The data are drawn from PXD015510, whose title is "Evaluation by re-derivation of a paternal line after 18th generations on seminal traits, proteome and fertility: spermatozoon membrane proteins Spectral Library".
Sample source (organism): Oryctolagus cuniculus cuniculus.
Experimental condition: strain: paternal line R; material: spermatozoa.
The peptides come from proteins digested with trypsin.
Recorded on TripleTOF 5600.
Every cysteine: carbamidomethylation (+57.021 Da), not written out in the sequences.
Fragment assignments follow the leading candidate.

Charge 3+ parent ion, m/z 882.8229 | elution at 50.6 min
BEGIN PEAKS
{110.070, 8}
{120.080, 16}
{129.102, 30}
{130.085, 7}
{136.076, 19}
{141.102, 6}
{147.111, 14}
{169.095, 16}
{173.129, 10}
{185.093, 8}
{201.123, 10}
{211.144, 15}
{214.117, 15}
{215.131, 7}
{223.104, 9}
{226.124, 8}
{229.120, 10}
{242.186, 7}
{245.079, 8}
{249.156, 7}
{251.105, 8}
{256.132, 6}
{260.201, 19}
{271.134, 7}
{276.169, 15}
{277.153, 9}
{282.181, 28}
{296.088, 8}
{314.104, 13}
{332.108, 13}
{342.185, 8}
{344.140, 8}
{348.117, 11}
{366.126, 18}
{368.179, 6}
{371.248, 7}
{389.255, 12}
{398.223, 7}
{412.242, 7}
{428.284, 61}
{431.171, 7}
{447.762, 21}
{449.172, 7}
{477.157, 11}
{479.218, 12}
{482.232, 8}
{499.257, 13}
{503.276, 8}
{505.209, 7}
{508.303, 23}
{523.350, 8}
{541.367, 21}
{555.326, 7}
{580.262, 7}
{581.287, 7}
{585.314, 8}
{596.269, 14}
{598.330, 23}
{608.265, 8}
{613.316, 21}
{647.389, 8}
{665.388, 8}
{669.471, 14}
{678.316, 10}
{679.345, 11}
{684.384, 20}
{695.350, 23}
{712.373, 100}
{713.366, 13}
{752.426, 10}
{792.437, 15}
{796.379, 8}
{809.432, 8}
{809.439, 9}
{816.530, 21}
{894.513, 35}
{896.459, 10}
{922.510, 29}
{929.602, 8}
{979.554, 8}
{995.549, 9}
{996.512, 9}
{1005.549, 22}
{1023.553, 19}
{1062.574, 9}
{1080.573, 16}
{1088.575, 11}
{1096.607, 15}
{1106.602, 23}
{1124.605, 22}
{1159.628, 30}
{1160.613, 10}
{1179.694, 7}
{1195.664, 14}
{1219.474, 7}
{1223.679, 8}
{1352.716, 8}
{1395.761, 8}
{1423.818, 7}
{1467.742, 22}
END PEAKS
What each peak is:
y1+	147.111
y2+	260.201
y4+	428.284
y5+	541.367
y6+	669.471
y7+	816.530
y8+	929.602
y10+	1179.694
y20++	1160.613
b2+	214.117
b5+	598.330
b6+	712.373
b7+	809.432
b8+	922.510
b9+	1023.553
b10+	1124.605
b11+	1223.679
b12+	1352.716
b13+	1467.742
y1-H2O+	129.102
y1-NH3+	130.085
y2-H2O+	242.186
b6-NH3+	695.350
b9-H2O+	1005.549
b9-H2O++	503.276
b10-H2O+	1106.602
a8+	894.513
a10+	1096.607
int LPA	282.181
int EDS	332.108
int DSY-H2O	348.117
int DSY	366.126
int LFK	389.255
imm(F)	120.080
imm(Y)	136.076
Candidate peptides:
- VNLDRNPLTTVEDSYLFKLPALK 0.99
Mass error: +1.5 ppm; Explained intensity: 52%; Bonds covered: 18 of 22; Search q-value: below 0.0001; Source protein: Leucine rich repeat containing 37A (G1SKG6); Protein positions: 1065-1087; Protein's organism: Oryctolagus cuniculus; Precursor neutral mass: 2645.447 Da